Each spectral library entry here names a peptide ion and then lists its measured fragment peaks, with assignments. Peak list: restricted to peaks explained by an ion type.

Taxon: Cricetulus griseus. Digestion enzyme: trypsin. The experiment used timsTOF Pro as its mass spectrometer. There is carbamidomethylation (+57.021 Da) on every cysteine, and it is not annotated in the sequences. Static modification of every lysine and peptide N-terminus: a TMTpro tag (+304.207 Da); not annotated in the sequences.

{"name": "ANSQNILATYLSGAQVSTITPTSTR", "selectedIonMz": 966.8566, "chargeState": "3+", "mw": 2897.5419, "peak_mz": [136.076,175.120,544.274,561.298,662.344,705.387,775.434,819.428,876.482,932.508,963.508,1045.596,1062.576,1116.629,1190.650,1199.671,1217.679,1261.661,1318.702,1362.734,1405.708,1493.822,1580.865], "rel": [51,12,5,23,46,15,7,67,16,100,62,71,13,52,9,51,29,7,11,47,7,16,11], "label": ["immonium Y","y1","y5-17","y5","y6","b4","y7","b5","y8","b6","y9","b7","y10","b8","y11","b9-18","b9","y12","y13","b10-18","y14","b11","b12"]}
Assignment confidence: 99%

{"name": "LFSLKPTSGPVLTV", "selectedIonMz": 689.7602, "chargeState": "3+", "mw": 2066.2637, "peak_mz": [120.082,219.134,418.300,565.361,652.397,698.444,765.482,1169.788,1197.780,1511.935,1521.931,1522.934,1539.936,1708.064,1736.047], "rel": [19,5,9,5,15,3,10,17,100,4,5,5,60,26,18], "label": ["immonium F","y2","b1","b2","b3","b7(2+)","b4","a5","b5","a9","b9-18","b9-18 isotope","b9","a11","b11"]}
Assignment confidence: 99%

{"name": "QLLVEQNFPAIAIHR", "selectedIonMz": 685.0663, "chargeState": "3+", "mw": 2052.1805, "peak_mz": [110.072,120.081,141.103,158.092,169.098,175.118,295.150,353.219,433.272,479.269,496.299,518.359,546.356,609.384,631.444,659.438,663.390,730.511,758.507,777.470,887.549,924.540,1015.608,1038.574,1129.654], "rel": [54,46,35,17,55,23,6,7,40,4,8,5,54,13,11,73,2,4,39,100,18,10,4,8,4], "label": ["immonium H","immonium F","int. PA-28","y1-17","int. PA","y1","y2-17","int. PAIA","b1","y4-17","y4","a2","b2","y5","a3","b3","y6-17","a4","b4","y7","b5","y8","b6","y9","b7"]}
Assignment confidence: 99%